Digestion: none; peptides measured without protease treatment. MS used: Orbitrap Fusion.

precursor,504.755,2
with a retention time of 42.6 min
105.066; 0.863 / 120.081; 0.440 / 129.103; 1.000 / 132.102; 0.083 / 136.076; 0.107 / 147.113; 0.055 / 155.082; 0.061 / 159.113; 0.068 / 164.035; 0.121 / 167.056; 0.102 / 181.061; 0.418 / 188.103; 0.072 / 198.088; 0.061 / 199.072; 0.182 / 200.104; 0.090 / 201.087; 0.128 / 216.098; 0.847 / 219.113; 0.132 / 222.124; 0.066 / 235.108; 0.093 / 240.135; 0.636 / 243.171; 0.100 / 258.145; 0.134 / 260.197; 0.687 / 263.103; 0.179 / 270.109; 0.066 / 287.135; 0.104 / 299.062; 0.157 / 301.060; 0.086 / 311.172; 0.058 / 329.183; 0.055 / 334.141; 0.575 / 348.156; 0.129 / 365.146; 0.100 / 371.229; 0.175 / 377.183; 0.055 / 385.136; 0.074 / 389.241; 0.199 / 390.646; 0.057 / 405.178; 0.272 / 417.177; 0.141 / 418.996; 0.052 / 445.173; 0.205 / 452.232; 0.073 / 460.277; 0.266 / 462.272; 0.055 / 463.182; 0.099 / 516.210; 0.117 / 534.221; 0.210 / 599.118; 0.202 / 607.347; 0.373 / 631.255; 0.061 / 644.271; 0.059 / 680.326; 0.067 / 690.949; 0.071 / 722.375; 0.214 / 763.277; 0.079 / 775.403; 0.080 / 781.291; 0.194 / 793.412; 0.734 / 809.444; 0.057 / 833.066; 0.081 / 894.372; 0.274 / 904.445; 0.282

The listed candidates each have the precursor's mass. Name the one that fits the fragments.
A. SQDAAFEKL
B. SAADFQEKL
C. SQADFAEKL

(C)

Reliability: very high, 99%
Fragment matches:
  120.081 imm F
  132.102 y1+
  188.103 a2+
  198.088 b2-H2O+
  199.072 b2-NH3+
  200.104 int QA
  201.087 int AE
  216.098 b2+
  219.113 int FA
  235.108 int DF-CO
  240.135 int EK-H2O
  243.171 y2-NH3+
  258.145 int EK
  260.197 y2+
  263.103 int DF
  270.109 b3-NH3+
  287.135 b3+
  311.172 int AEK-H2O
  329.183 int AEK
  334.141 int ADF
  348.156 int FAE
  371.229 y3-H2O+
  385.136 b4-NH3+
  389.241 y3+
  405.178 int ADFA
  452.232 y8-H2O++
  460.277 y4+
  463.182 int DFAE
  607.347 y5+
  722.375 y6+
  775.403 y7-H2O+
  793.412 y7+
  904.445 y8-NH3+